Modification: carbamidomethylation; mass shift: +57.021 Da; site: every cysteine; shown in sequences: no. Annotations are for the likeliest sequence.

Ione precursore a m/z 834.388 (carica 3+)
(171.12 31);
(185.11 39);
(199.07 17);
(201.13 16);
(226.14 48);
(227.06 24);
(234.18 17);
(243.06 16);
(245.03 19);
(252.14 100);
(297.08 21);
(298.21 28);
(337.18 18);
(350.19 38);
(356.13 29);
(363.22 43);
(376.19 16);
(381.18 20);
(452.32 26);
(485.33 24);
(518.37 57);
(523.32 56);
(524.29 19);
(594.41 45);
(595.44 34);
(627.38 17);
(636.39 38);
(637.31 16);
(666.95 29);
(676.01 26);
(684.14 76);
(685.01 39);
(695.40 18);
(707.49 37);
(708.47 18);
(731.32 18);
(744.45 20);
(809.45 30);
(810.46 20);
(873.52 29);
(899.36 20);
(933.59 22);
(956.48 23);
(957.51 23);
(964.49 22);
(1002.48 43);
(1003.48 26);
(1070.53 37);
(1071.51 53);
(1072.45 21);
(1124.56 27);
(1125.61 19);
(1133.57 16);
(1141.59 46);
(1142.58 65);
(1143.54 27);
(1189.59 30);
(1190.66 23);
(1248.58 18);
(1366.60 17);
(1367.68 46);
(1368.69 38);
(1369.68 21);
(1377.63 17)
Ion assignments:
252.14  y2 +PK(+8)
381.18  y3 +E
452.32  y4 +A
523.32  y5 +A
636.39  y6 +L
707.49  y7 +A
964.49  y9 +EQ
1124.56  y10 +C
627.38  y11^2 +E
350.19  b4
518.37  b6 +PA
744.45  b8 +PE
873.52  b9 +E
1002.48  b10 +E
1133.57  b11 +M
1248.58  b12 +D
1377.63  b13 +E
933.59  b17^2
234.18  y2-H2O
676.01  y12-H2O^2
524.29  y5 13C
637.31  y6 13C
708.47  y7 13C
1003.48  b10 13C
Plausible peptides:
1. K(+8)AAAPAPEEEMDECEQALAAEPK(+8) - 99%
Molecular formula: C91[13C]12H165N23[15N]4O40S2
Intensity explained: 38%
Bonds covered: 15 of 22

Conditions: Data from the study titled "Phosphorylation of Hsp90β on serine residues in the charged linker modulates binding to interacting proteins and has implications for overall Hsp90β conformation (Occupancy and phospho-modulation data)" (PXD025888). Source organism: Homo sapiens. Which instrument? Orbitrap Fusion. Fragment tolerance: 0.5 m/z.